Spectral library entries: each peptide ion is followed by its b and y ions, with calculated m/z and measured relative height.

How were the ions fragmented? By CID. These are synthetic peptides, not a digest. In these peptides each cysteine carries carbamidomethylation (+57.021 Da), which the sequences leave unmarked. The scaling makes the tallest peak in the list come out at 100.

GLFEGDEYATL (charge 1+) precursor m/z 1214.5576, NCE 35
447.224|3 b4
504.245|2 b5
596.293|3 y5
619.272|9 b6
711.320|1 y6
748.315|18 b7
768.341|3 y7
897.384|8 y8
911.378|46 b8
982.415|89 b9
1044.452|15 y9
1083.463|100 b10

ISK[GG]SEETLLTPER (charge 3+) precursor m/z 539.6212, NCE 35
201.123|3 b2
251.635|2 y4(2+)
308.177|3 y5(2+)
330.172|1 b5(2+)
364.719|1 y6(2+)
394.693|1 b6(2+)
401.214|28 y3
415.243|2 y7(2+)
443.261|3 b3
445.217|7 b7(2+)
479.764|2 y8(2+)
502.262|100 y4
530.293|3 b4
544.285|2 y9(2+)
558.301|17 b9(2+)
587.801|1 y10(2+)
608.825|13 b10(2+)
615.346|40 y5
659.336|2 b5
708.870|6 y11(2+)
728.430|2 y6
752.386|1 y12(2+)
788.378|4 b6
889.426|7 b7
1002.510|7 b8

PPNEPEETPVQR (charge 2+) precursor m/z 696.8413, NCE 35
303.178|2 y2
309.156|6 b3
438.198|30 b4
478.246|8 y8(2+)
499.299|16 y4
535.251|2 b5
599.789|2 y10(2+)
600.346|22 y5
648.315|45 y11(2+)
729.389|10 y6
793.336|10 b7
858.432|5 y7
894.384|5 b8
955.484|100 y8
1084.527|12 y9
1090.505|4 b10
1198.570|9 y10
1218.564|4 b11
1295.623|4 y11

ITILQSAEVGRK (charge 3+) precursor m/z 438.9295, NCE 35
152.111|1 y2(2+)
215.139|18 b2
328.223|1 b3
373.711|2 y7(2+)
494.283|29 y9(2+)
550.825|100 y10(2+)
601.349|53 y11(2+)

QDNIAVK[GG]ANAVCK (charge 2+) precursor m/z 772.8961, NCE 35
244.093|2 b2
307.143|17 y2
358.136|5 b3
406.212|11 y3
452.737|7 y7(2+)
471.220|8 b4
477.249|11 y4
477.754|2 b8(2+)
502.271|4 y8(2+)
537.790|10 y9(2+)
542.257|5 b5
591.292|27 y5
594.332|8 y10(2+)
641.325|13 b6
651.353|24 y11(2+)
662.329|59 y6
699.843|3 b12(2+)
708.867|7 y12(2+)
883.463|10 b7
904.467|100 y7
954.500|6 b8
1003.535|45 y8
1068.543|3 b9
1074.572|56 y9
1139.580|3 b10
1187.656|5 y10
1238.649|6 b11
1301.699|2 y11
1398.679|2 b12